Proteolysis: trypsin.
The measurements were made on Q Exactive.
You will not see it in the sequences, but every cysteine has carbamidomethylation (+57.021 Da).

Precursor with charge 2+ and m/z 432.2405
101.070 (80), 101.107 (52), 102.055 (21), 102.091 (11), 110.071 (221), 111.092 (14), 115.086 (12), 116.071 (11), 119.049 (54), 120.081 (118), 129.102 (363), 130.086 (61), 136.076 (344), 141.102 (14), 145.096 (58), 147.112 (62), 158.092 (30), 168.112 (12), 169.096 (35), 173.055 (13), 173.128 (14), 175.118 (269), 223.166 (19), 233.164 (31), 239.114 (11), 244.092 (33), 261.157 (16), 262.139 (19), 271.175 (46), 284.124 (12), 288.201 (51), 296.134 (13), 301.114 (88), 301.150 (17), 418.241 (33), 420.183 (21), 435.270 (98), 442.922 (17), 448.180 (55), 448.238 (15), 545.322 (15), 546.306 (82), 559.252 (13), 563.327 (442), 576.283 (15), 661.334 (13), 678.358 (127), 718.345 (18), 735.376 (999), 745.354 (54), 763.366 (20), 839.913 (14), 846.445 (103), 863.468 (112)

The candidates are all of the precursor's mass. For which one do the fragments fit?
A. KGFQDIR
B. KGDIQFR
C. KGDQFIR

C, peptide KGDQFIR.

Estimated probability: 99%
Assigned peaks:
y1 +R	175.118
y2 +I	288.201
y3 +F	435.270
y4 +Q	563.327
y5 +D	678.358
y6 +G	735.376
b3 +KGD	301.150
b5 +QF	576.283
y1-17	158.092
y2-17	271.175
y3-17	418.241
y4-18	545.322
y4-17	546.306
y5-17	661.334
y6-17	718.345
b2-18	168.112
b2-17	169.096
b3-17	284.124
b5-17	559.252
a1	101.107
p	863.468
internal GD	173.055
internal FI-28	233.164
internal DQ	244.092
internal FI	261.157
internal GDQ	301.114
internal GDQF	448.180
imm Q	101.070
imm F	120.081